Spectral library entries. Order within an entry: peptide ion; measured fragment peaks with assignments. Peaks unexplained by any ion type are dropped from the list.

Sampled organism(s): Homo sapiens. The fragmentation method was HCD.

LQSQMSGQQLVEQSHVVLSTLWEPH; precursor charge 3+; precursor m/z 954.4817
110.072 8 imm. H
156.077 21 y1
159.092 4 imm. W
214.155 4 a2
216.098 17 QS internal
225.123 16 b2-NH3
235.119 30 y2-H2O
242.150 52 b2
253.130 100 y2
329.181 8 b3
347.138 4 SQM internal
364.163 7 y3-H2O
382.172 10 y3
439.230 5 b4-H2O
457.241 6 b4
568.253 7 y4
588.278 5 b5
681.334 5 y5
782.382 4 y6
831.418 4 y14 2+
869.411 11 y7
880.941 5 y15 2+
948.799 5 precursor-NH3 3+
982.499 9 y8
1081.570 8 y9
1082.552 5 b20-NH3 2+
1094.068 9 y19 2+
1094.565 14 y19 2+ isotope
1137.576 17 y20 2+
1194.584 5 y21-NH3 2+
1203.103 12 y21 2+
1203.602 20 y21 2+ isotope
1310.650 20 y23 2+
Reliability: 99%